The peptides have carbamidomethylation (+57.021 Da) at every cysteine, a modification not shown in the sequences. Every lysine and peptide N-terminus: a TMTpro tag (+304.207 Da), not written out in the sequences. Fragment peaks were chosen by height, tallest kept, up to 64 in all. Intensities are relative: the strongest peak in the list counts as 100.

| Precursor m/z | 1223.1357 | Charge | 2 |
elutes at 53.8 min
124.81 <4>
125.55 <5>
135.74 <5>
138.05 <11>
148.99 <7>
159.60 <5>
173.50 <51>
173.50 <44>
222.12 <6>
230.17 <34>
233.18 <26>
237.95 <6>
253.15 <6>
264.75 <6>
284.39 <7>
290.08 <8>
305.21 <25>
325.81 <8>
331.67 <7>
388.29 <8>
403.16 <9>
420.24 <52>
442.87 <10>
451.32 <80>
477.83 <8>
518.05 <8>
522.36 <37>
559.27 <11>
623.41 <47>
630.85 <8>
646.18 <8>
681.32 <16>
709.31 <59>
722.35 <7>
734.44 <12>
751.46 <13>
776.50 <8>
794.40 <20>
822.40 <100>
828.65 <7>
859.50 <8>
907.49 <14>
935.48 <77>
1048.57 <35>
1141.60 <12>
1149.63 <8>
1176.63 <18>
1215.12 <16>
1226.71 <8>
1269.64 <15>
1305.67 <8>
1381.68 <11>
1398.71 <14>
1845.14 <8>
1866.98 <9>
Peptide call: DCELLLQECTQQTAK (confident)
Mods: only the fixed ones
Calculated monoisotopic mass: 2444.2536 Da
Error: +1.3 ppm
Bond coverage: 11 of 14
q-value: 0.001
Order not fixed by the main ion series: C2-E3, C9-Q11
Identified fragments:
290.08 CE internal
305.21 intact tag
403.16 CEL internal
420.24 b1
451.32 y1
522.36 y2
623.41 y3
681.32 a3
709.31 b3
734.44 y4-17
751.46 y4
794.40 a4
822.40 b4
907.49 a5
935.48 b5
1048.57 b6
1176.63 b7
1269.64 y8
1305.67 b8

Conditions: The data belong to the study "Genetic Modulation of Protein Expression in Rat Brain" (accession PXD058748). Sample from Rattus norvegicus. Recorded for this sample: material: whole brain. The protease here was trypsin. How were the spectra acquired? On Orbitrap Fusion, using HCD.